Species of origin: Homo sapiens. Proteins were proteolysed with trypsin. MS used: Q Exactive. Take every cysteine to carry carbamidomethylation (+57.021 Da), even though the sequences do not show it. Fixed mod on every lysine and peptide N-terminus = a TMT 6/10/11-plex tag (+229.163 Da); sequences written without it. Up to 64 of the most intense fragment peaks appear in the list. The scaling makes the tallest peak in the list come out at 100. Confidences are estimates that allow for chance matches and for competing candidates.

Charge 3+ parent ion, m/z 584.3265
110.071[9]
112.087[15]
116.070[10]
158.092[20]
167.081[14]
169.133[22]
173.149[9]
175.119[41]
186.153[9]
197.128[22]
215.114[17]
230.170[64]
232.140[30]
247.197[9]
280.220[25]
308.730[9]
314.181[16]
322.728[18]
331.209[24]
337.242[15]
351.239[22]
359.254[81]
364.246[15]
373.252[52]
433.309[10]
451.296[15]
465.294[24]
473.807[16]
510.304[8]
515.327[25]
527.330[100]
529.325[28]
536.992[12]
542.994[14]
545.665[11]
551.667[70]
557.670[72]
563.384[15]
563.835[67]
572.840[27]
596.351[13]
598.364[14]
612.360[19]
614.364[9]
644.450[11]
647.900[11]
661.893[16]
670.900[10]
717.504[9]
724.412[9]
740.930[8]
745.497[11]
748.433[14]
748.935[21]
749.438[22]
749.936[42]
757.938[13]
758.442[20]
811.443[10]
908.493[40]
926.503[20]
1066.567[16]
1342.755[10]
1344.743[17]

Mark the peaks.
ion	m/z
y5	527.330
precursor-H3PO4(3+)	551.667
b7-H3PO4(2+)	563.835
tag ion	230.170
b3(2+)	373.252
y1	175.119
y9-H3PO4	908.493
y2	232.140
b6(2+)	529.325
b5(2+)	465.294
y3	331.209
int. PV-CO	169.133
int. PV	197.128
y1-NH3	158.092
b8-H3PO4(2+)	612.360
b2(2+)	322.728
y2-NH3	215.114
y3-NH3	314.181
b9-H3PO4(2+)	661.893
y11-H3PO4	1066.567
b3-H2O(2+)	364.246
imm R-NH3	112.087
y6-H3PO4	596.351
b2	644.450
b3	745.497
y8-H3PO4	811.443
a3	717.504
y7-H3PO4	724.412
y5-NH3	510.304

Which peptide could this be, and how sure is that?
KGTPSQS[Phospho]PVVGR, high

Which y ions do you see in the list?
y1, y2, y3 and y5.

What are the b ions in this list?
b2, b3, b5 and b6.

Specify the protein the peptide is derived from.
Arf-GAP domain and FG repeat-containing protein 1 (AGFG1, P52594), residues 175 to 186.